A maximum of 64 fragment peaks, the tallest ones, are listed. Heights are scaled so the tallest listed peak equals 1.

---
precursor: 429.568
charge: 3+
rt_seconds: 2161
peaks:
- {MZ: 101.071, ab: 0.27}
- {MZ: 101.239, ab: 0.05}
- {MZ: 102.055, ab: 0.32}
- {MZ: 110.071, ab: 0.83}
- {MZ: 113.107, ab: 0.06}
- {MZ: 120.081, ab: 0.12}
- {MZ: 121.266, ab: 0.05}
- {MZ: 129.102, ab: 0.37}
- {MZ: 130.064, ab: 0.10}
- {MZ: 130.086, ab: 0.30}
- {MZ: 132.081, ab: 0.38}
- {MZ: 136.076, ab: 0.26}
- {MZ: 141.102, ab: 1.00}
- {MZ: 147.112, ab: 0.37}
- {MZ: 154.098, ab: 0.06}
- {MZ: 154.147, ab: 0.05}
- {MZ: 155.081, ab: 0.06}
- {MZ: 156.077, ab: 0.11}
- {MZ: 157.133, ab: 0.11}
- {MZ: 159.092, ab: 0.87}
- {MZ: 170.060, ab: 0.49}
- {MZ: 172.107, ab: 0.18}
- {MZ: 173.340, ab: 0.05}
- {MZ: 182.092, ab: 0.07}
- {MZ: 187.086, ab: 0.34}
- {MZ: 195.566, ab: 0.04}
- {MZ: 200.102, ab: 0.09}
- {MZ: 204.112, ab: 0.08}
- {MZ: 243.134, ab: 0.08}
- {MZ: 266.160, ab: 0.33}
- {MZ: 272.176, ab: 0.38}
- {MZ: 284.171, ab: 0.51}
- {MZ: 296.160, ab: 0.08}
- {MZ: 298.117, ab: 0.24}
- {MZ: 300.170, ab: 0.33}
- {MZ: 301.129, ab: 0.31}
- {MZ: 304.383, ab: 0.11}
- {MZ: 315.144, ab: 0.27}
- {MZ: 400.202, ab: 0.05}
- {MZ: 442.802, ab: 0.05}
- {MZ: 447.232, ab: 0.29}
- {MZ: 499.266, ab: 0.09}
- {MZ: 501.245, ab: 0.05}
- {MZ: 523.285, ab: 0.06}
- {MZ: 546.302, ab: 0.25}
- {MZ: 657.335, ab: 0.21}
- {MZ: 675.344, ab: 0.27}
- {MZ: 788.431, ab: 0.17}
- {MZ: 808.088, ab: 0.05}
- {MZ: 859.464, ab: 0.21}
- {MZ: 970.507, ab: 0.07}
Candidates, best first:
#1 LWQALEVYHK	98%
Modified residues: none; Formula: C62H91N15O15; Bond coverage: 8 of 9; Observed mass: 1285.682 Da; Residues the ladder does not order: L1-W2
What each peak is:
147.112,y(1) +K
284.171,y(2) +H
447.232,y(3) +Y
546.302,y(4) +V
675.344,y(5) +E
788.431,y(6) +L
859.464,y(7) +A
300.170,b(2) +LW
499.266,b(4) +QA
129.102,y(1)-H2O
130.086,y(1)-NH3
266.160,y(2)-H2O
657.335,y(5)-H2O
272.176,a(2)
172.107,internal QA-CO
200.102,internal QA
243.134,internal LE
301.129,internal YH
315.144,internal WQ
101.071,Q immonium
102.055,E immonium
110.071,H immonium
136.076,Y immonium
159.092,W immonium

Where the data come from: The sample was taken from Prorocentrum donghaiense. Sample conditions: material: cells (field phytoplankton); setting: coastal sea, dinoflagellate bloom area; extract: tryptic peptides, high-pH reversed-phase fraction. Protease for the digest: trypsin. Instrument and fragmentation method: Q Exactive HF, HCD.